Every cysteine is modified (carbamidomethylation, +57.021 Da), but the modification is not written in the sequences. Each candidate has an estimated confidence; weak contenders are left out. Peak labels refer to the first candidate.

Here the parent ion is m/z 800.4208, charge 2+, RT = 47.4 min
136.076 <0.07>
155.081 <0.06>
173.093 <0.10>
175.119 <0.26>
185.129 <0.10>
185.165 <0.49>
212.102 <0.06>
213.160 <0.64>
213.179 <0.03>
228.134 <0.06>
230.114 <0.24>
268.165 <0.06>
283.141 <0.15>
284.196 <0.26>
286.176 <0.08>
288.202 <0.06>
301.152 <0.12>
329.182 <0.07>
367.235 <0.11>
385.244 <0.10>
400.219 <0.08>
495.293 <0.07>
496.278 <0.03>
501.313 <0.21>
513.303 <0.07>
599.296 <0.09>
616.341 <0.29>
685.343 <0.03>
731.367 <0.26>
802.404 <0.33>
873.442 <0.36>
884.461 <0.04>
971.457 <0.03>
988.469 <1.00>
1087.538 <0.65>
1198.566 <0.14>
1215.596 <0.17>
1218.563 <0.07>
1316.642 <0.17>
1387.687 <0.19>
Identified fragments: internal-AT-H2O at 155.081; internal-AT at 173.093; y1 at 175.119; internal-LA at 185.129; a2 at 185.165; internal-TQ-H2O at 212.102; b2 at 213.160; internal-QV at 228.134; internal-TQ at 230.114; internal-LAT-H2O at 268.165; internal-ATQ-H2O at 283.141; b3 at 284.196; internal-LAT at 286.176; y2 at 288.202; internal-ATQ at 301.152; internal-TQV at 329.182; b4-H2O at 367.235; b4 at 385.244; internal-ATQV at 400.219; b5-H2O at 495.293; b5-NH3 at 496.278; y4 at 501.313; b5 at 513.303; y11-H2O(2+) at 599.296; y5 at 616.341; y13-H2O(2+) at 685.343; y6 at 731.367; y7 at 802.404; y8 at 873.442; y9 at 988.469; y10 at 1087.538; y11-NH3 at 1198.566; y11 at 1215.596; y12 at 1316.642; y13 at 1387.687
First choice: VLATQVDAADDNVLR [very strong]
Modifications: none
Calculated mass: 1598.8264 Da
Mass error: +0.4 ppm
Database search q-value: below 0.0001
Protein's organism: Myxococcus xanthus
Order taken from the database: V1-L2, N12-V13

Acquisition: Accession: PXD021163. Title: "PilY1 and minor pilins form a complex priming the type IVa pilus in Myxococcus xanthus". Taxonomy: Myxococcus xanthus DK 1622. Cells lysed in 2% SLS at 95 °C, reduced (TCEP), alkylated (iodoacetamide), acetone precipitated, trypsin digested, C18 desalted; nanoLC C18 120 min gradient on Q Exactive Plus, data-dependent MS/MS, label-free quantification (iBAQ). The protein sample was treated with trypsin for digestion.